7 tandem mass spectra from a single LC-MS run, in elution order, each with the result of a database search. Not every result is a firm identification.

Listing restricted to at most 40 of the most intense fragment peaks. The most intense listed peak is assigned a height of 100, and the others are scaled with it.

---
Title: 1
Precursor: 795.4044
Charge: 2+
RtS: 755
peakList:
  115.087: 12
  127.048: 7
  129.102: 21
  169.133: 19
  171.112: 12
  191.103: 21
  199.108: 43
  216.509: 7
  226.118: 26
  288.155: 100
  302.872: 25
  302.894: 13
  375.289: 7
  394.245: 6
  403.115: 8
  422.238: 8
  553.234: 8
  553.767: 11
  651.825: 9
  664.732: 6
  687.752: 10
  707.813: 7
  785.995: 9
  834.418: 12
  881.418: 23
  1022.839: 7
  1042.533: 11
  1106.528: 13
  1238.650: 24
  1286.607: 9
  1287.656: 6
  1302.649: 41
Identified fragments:
171.112  internal-PT-CO
191.103  y2
199.108  internal-PT
226.118  b3-NH3
288.155  y3
422.238  internal-PQPV
553.767  b11++
651.825  b13++
881.418  b9
1042.533  b11-CH4SO
1106.528  b11
1238.650  b13-CH4SO
1302.649  b13
ID: GGKPEPPAM(+15.99)PQPVPTA
Certainty: very weak

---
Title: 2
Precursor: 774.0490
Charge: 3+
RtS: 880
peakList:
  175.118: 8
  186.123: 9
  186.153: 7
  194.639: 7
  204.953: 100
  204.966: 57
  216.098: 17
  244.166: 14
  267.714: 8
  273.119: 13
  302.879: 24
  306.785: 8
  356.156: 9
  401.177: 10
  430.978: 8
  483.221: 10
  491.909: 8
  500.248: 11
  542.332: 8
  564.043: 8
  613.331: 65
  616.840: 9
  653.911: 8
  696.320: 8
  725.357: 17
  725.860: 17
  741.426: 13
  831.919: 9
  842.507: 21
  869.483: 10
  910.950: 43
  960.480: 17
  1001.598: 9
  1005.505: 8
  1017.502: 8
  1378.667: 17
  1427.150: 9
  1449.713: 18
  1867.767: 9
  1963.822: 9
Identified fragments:
244.166  y2
273.119  internal-GTN
401.177  b4
483.221  b5-NH3
500.248  b5
613.331  y6
725.357  y12++
725.860  y12++ isotope
741.426  y7
831.919  y14++
869.483  y8
910.950  y16++
960.480  y17++
1017.502  y18++
1378.667  y11
1449.713  y12
ID: ASQNVGTNVAW(+31.99)YQQKPGQSPK
Certainty: strong
Elemental formula: C100H154N30O34; Intensity explained: 44%; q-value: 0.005; Order taken from the database: A1-Q3, G6-T7, N8-V9, W11-Q13, P16-S19, P20-K21

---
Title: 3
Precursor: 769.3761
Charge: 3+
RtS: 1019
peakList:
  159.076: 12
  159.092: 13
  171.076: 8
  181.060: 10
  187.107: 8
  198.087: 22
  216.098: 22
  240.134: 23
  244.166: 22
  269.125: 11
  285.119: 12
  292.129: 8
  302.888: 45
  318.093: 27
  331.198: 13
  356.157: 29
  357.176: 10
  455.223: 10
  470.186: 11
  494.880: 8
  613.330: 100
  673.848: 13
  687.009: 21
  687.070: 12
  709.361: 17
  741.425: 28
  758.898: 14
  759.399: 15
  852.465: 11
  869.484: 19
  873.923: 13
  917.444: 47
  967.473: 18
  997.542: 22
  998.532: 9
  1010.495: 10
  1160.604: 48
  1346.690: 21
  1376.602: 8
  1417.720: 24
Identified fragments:
159.076  b2
159.092  imm(W)
187.107  internal-SV
198.087  internal-SQ-H2O
216.098  internal-SQ
244.166  y2
269.125  b3-H2O
292.129  internal-YQ
318.093  internal-SN(+0.98)D
331.198  y3
356.157  b4-H2O
455.223  b5-H2O
613.330  y6
673.848  y11++
709.361  y12++
741.425  y7
758.898  y13++
759.399  y13++ isotope
852.465  y8-NH3
869.484  y8
873.923  y15++
917.444  y16++
997.542  y9
1010.495  y18++
1160.604  y10
1346.690  y11
1417.720  y12
ID: ASQSVSN(+0.98)DVAWYQQKPGQSPK
Certainty: strong
Elemental formula: C100H152N28O35; Intensity explained: 76%; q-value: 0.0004; Order taken from the database: A1-S2, S4-V5, N7-D8, P16-Q18, P20-K21

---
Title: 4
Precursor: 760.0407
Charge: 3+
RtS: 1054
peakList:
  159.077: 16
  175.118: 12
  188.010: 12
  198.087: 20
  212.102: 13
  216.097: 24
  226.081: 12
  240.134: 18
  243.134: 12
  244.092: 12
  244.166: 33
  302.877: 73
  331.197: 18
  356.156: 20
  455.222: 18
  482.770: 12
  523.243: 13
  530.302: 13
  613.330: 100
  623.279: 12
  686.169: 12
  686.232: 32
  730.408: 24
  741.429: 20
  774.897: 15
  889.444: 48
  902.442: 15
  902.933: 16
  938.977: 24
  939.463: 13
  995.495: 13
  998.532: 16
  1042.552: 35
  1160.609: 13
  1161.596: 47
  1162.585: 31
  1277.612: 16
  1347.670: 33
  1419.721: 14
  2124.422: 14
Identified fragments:
159.077  b2
244.166  y2
331.197  y3
613.330  y6
741.429  y7
774.897  y13++
889.444  y16++
938.977  y17++
1160.609  y10
ID: ASQDVGTAVAW(+31.99)YQQKPGQSPK
Certainty: weak

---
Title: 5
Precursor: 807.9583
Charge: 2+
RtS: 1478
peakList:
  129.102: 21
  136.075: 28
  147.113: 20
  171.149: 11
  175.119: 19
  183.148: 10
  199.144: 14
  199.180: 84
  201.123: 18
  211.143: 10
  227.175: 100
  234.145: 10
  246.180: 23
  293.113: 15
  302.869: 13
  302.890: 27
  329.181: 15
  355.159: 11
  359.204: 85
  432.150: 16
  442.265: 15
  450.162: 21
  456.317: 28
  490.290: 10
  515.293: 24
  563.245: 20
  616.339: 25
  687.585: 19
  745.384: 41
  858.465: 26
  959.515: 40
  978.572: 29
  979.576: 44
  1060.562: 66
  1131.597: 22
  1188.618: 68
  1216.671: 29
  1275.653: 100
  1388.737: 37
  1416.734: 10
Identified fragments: -
ID: no reliable match

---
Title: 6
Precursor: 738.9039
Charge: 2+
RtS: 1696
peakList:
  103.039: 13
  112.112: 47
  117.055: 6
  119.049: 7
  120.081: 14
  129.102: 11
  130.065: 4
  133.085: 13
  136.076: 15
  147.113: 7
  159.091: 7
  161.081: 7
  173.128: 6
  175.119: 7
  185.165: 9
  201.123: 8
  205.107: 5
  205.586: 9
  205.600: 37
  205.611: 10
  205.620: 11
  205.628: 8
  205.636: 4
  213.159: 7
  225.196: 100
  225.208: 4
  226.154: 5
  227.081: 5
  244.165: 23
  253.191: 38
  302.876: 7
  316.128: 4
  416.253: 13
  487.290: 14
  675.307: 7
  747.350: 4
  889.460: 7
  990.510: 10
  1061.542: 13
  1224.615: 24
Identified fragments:
112.112  a1
129.102  y1-H2O
136.076  imm(Y)
147.113  y1
173.128  internal-SL-CO
201.123  internal-SL
225.196  a2
226.154  y2-H2O
244.165  y2
253.191  b2
416.253  b3
487.290  b4
889.460  y9
990.510  b9
1061.542  y11
1224.615  y12
ID: (+26.02)-LIYATSSLDSGVPK
Certainty: moderate

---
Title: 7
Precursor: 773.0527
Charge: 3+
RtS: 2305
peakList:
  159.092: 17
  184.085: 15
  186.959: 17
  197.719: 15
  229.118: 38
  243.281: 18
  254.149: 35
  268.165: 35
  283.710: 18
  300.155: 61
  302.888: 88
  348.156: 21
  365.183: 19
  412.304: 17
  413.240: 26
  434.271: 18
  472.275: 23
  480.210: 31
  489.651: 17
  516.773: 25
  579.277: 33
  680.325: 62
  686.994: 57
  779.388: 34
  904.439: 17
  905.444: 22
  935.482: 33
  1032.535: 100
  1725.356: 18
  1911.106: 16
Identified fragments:
159.092  imm(W)
254.149  internal-PGV
268.165  b3-H2O
348.156  y2-NH3
365.183  y2
480.210  y3
516.773  y9++
579.277  y4
680.325  y5
779.388  y6
935.482  y8
1032.535  y9
ID: ATLVC(+57.02)TITDFYPGVVTVDW(+31.99)K
Certainty: weak

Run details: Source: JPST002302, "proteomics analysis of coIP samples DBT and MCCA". Taxonomy: Mus musculus. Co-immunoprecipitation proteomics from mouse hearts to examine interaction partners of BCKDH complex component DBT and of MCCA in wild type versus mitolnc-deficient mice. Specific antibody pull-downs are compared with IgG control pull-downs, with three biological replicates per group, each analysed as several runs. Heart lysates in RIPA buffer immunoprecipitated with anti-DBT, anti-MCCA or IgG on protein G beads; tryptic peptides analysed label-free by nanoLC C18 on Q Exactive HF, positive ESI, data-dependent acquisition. The protease here was trypsin. Fragmented using HCD.